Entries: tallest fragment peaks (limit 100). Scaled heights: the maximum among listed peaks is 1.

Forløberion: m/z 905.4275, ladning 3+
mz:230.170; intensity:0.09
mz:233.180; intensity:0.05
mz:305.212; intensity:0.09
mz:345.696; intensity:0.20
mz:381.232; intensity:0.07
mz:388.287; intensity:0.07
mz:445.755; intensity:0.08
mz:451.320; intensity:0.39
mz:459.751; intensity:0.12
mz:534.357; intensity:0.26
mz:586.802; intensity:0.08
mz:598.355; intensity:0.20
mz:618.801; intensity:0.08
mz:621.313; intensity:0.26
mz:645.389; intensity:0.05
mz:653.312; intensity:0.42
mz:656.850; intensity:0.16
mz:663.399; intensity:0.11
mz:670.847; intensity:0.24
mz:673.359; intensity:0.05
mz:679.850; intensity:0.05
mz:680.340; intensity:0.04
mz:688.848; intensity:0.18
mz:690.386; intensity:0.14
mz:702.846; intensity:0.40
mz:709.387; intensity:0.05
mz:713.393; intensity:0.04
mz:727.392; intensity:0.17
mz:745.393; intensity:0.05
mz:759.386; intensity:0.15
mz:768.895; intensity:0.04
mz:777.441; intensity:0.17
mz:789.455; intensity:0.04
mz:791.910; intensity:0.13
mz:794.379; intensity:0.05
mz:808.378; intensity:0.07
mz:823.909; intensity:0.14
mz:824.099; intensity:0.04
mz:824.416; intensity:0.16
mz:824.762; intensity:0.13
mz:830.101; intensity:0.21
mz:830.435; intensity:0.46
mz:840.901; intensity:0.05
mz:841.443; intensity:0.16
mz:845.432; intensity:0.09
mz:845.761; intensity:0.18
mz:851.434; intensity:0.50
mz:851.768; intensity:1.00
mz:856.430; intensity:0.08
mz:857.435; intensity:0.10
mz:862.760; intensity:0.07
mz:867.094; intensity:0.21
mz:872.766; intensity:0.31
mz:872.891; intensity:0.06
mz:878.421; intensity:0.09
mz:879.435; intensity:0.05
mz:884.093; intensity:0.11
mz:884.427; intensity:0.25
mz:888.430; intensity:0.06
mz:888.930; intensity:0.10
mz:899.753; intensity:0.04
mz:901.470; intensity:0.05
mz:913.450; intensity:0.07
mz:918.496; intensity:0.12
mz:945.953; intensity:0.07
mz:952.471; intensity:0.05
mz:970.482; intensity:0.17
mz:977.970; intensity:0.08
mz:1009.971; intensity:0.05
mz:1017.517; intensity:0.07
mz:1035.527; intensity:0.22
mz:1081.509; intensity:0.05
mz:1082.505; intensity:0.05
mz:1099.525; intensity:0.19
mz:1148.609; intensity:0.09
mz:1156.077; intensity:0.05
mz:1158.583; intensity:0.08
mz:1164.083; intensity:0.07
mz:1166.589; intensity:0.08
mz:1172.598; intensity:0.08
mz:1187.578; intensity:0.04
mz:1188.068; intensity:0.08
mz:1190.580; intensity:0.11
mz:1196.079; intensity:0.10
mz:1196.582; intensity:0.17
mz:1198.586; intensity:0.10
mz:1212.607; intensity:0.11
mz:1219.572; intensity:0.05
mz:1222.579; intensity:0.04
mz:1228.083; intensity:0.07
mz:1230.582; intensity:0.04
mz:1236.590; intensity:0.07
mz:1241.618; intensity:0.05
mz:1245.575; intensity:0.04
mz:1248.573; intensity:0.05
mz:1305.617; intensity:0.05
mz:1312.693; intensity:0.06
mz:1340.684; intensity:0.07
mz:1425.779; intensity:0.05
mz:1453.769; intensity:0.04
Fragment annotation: {"y1 +K[TMTpro]": 451.320, "y2 +M[Oxidation]": 598.355, "y3 +E": 727.392, "y4 +N": 841.443, "y5 +E": 970.482, "y6 +E": 1099.525, "y7 +I": 1212.607, "b3 +[TMTpro]-NRD": 690.386, "b3^2": 345.696, "b4 +V": 789.455, "b5 +E": 918.496, "b5^2": 459.751, "b8 +M[Oxidation]GN": 1236.590, "b8^2": 618.801, "b11^2 +S[Phospho]VI": 808.378, "b12^2 +E": 872.891, "y2-CH4SO": 534.357, "y3-CH4SO": 663.399, "y3-H2O": 709.387, "y4-CH4SO": 777.441, "y4-NH3": 824.416, "y5-H2O": 952.471, "y6-CH4SO": 1035.527, "y6-H2O": 1081.509, "y6-NH3": 1082.505, "y7-CH4SO": 1148.609, "b3-NH3": 673.359, "b5-NH3": 901.470, "b8-CH4SO": 1172.598, "b8-NH3": 1219.572, "b9-H3PO4": 1305.617, "b9-H3PO4^2": 653.312, "b10-H3PO4^2": 702.846, "b11-H3PO4^2": 759.386, "b12-H3PO4^2": 823.909, "b13-H3PO4^2": 888.430, "b15-H3PO4^2": 1009.971, "p-H3PO4^3": 872.766, "p-CH4SO^3": 884.093, "p-NH3^3": 899.753, "whole tag": 305.212, "p-CH4SO^3 iso1": 884.427, "b13-H3PO4^2 iso1": 888.930}
Match: [TMTpro]-NRDVEM[Oxidation]GNS[Phospho]VIEENEM[Oxidation]K[TMTpro] 99%
PTMs: a TMTpro tag on the N-terminus, oxidation on M6, phosphorylation on S9, oxidation on M16 and a TMTpro tag on K17
Bonds covered: 11 of 16
Protein match: Excitatory amino acid transporter 1 (SLC1A3, P43003)

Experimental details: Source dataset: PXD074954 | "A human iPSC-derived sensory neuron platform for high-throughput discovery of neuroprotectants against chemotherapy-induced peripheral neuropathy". The sample under study is from Homo sapiens. Conditions of this sample: run type: fraction series; extract: Fe-NTA phosphopeptide enrichment; fraction: 7. Proteins were digested with trypsin. Which instrument and fragmentation? Orbitrap Ascend and HCD.